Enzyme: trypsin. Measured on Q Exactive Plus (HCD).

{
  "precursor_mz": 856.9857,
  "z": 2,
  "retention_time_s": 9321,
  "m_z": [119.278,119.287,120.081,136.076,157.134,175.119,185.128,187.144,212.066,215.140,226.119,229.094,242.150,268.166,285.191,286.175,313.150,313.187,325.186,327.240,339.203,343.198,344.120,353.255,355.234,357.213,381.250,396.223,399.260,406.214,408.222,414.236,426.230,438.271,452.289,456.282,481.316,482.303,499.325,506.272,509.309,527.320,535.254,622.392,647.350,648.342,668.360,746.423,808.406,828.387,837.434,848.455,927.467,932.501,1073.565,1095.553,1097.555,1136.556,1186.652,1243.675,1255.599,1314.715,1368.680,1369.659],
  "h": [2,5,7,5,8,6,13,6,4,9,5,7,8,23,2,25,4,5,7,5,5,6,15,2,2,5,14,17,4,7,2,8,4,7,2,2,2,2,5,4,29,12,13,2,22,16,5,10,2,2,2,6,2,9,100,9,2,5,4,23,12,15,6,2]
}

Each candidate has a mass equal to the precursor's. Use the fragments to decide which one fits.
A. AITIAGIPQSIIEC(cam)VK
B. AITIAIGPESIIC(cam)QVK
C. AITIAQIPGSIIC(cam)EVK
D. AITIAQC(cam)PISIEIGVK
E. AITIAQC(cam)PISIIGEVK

A, AITIAGIPQSIIEC(cam)VK. Per candidate, the matched b and y ions number 12 for A, 7 for B, 8 for C, 5 for D and 5 for E.

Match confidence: almost certain
Fragment matches: 157.134 a2+ | 185.128 b2+ | 187.144 IT-CO internal | 215.140 IT internal | 226.119 PQ internal | 242.150 IAG internal | 268.166 b3-H2O+ | 286.175 b3+ | 313.150 PQS internal | 339.203 IPQ internal | 343.198 TIAG internal | 355.234 IAGI internal | 381.250 b4-H2O+ | 396.223 GIPQ internal | 399.260 b4+ | 406.214 y3+ | 452.289 b5-H2O+ | 499.325 a6+ | 509.309 b6-H2O+ | 527.320 b6+ | 535.254 y4+ | 622.392 b7-H2O+ | 648.342 y5+ | 668.360 PQSIIE internal | 848.455 y7+ | 1073.565 y9+ | 1186.652 y10+ | 1243.675 y11+ | 1314.715 y12+